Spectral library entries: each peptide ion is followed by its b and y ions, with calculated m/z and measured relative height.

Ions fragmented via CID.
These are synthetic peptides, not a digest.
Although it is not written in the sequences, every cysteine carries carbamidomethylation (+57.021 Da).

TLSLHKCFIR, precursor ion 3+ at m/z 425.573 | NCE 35
175.119, 3 <y1+>
215.139, 12 <b2+>
218.139, 1 <y3++>
288.203, 1 <y2+>
298.155, 2 <y4++>
302.171, 2 <b3+>
362.202, 5 <y5++>
415.255, 3 <b4+>
420.723, 1 <b7++>
430.732, 3 <y6++>
435.271, 3 <y3+>
487.274, 8 <y7++>
494.258, 2 <b8++>
530.790, 100 <y8++>
550.800, 2 <b9++>
552.314, 3 <b5+>
587.332, 6 <y9++>
595.302, 5 <y4+>
680.409, 1 <b6+>
723.397, 3 <y5+>
860.456, 1 <y6+>
987.508, 1 <b8+>

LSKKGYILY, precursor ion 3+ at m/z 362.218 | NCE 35
165.113, 5 <b3++>
182.081, 16 <y1+>
201.123, 2 <b2+>
229.160, 1 <b4++>
295.165, 1 <y2+>
329.218, 1 <b3+>
339.203, 1 <b6++>
395.745, 3 <b7++>
408.249, 1 <y3+>
452.287, 100 <b8++>
457.313, 1 <b4+>
486.282, 1 <y8++>
514.335, 1 <b5+>
571.313, 1 <y4+>
628.334, 1 <y5+>
677.398, 1 <b6+>
790.482, 1 <b7+>

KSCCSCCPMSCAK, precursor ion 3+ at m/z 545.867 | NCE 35
216.134, 1 <b2+>
218.150, 1 <y2+>
268.601, 1 <b4++>
312.117, 3 <b5++>
347.157, 44 <y6++>
376.165, 2 <b3+>
378.181, 5 <y3+>
392.133, 11 <b6++>
427.172, 37 <y7++>
465.213, 12 <y4+>
472.148, 44 <b7++>
507.187, 5 <y8++>
520.674, 3 <b8++>
536.196, 6 <b4+>
550.703, 1 <y9++>
586.195, 5 <b9++>
596.253, 6 <y5+>
623.228, 4 <b5+>
629.711, 2 <b10++>
630.719, 2 <y10++>
693.306, 100 <y6+>
709.726, 1 <b11++>
710.734, 2 <y11++>
745.245, 5 <b12++>
754.250, 1 <y12++>
783.258, 10 <b6+>
853.336, 12 <y7+>
943.289, 16 <b7+>
1013.367, 1 <y8+>
1100.399, 1 <y9+>

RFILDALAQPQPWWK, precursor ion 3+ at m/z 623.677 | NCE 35
209.134, 1 <b3++>
260.139, 1 <y3++>
304.177, 1 <b2+>
308.666, 2 <y4++>
323.190, 1 <b5++>
333.192, 6 <y2+>
358.708, 3 <b6++>
415.250, 24 <b7++>
417.261, 2 <b3+>
421.221, 60 <y6++>
450.769, 81 <b8++>
485.251, 20 <y7++>
514.798, 43 <b9++>
519.271, 6 <y3+>
520.769, 12 <y8++>
530.345, 10 <b4+>
563.324, 12 <b10++>
577.311, 17 <y9++>
616.324, 27 <y4+>
627.354, 1 <b11++>
645.372, 6 <b5+>
670.343, 8 <y11++>
675.880, 4 <b12++>
716.409, 23 <b6+>
744.383, 9 <y5+>
768.920, 7 <b13++>
783.427, 6 <y13++>
829.493, 46 <b7+>
841.436, 100 <y6+>
861.959, 66 <b14++>
900.530, 10 <b8+>
969.494, 12 <y7+>
1028.589, 26 <b9+>
1040.531, 3 <y8+>
1153.615, 1 <y9+>
1253.700, 1 <b11+>

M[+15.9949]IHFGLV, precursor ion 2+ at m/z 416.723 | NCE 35
118.086, 1 <y1+>
231.170, 4 <y2+>
261.127, 3 <b2+>
273.131, 1 <b4++>
288.192, 3 <y3+>
301.641, 1 <b5++>
343.205, 1 <y6++>
358.183, 25 <b6++>
398.186, 16 <b3+>
435.260, 6 <y4+>
545.254, 4 <b4+>
572.319, 8 <y5+>
602.276, 9 <b5+>
685.403, 1 <y6+>
715.360, 100 <b6+>

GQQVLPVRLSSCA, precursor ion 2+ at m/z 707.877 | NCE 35
250.086, 3 <y2+>
314.146, 6 <b3+>
337.118, 5 <y3+>
347.171, 1 <y6++>
413.214, 12 <b4+>
424.150, 3 <y4+>
445.232, 1 <y8++>
496.306, 1 <b9++>
501.774, 1 <y9++>
526.298, 34 <b5+>
537.234, 3 <y5+>
539.822, 1 <b10++>
551.308, 1 <y10++>
583.338, 1 <b11++>
615.337, 5 <y11++>
623.351, 1 <b6+>
663.353, 17 <b12++>
679.366, 2 <y12++>
693.335, 10 <y6+>
722.420, 4 <b7+>
792.403, 1 <y7+>
878.521, 4 <b8+>
889.456, 100 <y8+>
991.605, 7 <b9+>
1002.540, 28 <y9+>
1078.637, 12 <b10+>
1101.609, 9 <y10+>
1165.669, 6 <b11+>
1229.667, 3 <y11+>

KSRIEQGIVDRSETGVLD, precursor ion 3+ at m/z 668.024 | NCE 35
216.134, 1 <b2+>
243.163, 1 <b4++>
247.129, 33 <y2+>
307.685, 1 <b5++>
346.197, 1 <y3+>
371.714, 2 <b6++>
372.235, 2 <b3+>
400.225, 1 <b7++>
403.219, 2 <y4+>
456.767, 13 <b8++>
485.319, 1 <b4+>
496.238, 1 <y9++>
504.266, 6 <y5+>
506.301, 11 <b9++>
545.772, 4 <y10++>
563.814, 10 <b10++>
602.314, 15 <y11++>
614.362, 23 <b5+>
633.309, 5 <y6+>
641.865, 10 <b11++>
685.381, 2 <b12++>
720.341, 2 <y7+>
742.421, 2 <b6+>
749.902, 34 <b13++>
759.376, 1 <y14++>
799.442, 2 <b7+>
800.426, 15 <b14++>
815.918, 2 <y15++>
828.937, 100 <b15++>
876.442, 4 <y8+>
893.968, 1 <y16++>
912.526, 3 <b8+>
935.013, 65 <b17++>
937.484, 11 <y17++>
991.469, 6 <y9+>
1011.595, 1 <b9+>
1090.537, 7 <y10+>
1126.621, 2 <b10+>
1203.622, 1 <y11+>
1260.643, 1 <y12+>
1369.755, 1 <b12+>